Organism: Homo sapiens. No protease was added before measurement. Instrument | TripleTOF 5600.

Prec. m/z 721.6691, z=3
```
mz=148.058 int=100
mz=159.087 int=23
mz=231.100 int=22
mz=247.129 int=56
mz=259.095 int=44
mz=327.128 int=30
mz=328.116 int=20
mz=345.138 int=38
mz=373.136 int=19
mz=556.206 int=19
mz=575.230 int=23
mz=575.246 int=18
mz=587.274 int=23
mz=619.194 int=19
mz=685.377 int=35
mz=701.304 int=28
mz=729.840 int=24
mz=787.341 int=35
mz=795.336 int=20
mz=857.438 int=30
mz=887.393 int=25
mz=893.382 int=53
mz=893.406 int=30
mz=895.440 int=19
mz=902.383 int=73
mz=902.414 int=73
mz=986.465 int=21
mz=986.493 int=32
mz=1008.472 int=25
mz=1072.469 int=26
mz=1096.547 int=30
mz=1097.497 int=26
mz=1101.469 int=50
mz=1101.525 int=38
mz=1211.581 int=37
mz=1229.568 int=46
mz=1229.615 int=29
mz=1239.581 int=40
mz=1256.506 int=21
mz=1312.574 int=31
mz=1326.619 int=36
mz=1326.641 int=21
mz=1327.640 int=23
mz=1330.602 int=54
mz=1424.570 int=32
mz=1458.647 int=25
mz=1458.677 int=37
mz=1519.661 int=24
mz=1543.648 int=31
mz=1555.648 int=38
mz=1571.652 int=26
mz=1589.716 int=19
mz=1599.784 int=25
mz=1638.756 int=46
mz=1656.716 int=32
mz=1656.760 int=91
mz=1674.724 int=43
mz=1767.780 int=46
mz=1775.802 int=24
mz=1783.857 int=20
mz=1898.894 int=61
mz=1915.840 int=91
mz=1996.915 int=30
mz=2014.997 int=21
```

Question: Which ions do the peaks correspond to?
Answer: 148.058 -> y1+ | 247.129 -> y2+ | 327.128 -> internal DQT-H2O | 345.138 -> internal DQT | 373.136 -> internal EDQ | 685.377 -> b5+ | 729.840 -> b12++ | 787.341 -> b13++ | 857.438 -> b7+ | 893.382 -> b15-H2O++ | 902.383 -> b15++ | 986.465 -> b8+ | 1008.472 -> b17++ | 1229.568 -> b10+ | 1312.574 -> b11-H2O+ | 1330.602 -> b11+ | 1458.647 -> b12+ | 1555.648 -> b13-H2O+ | 1656.716 -> b14-H2O+ | 1674.724 -> b14+

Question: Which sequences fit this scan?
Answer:
1. LTWQRDGEDQTQDTELVE, 0.99

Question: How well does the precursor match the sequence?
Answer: The deviation from the calculated m/z of 721.6661 is +4.2 ppm.

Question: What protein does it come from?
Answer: HLA class I histocompatibility antigen, A alpha chain (HLA-A, P04439), residues 239 to 256; the same sequence is also encoded elsewhere (other genes: 3).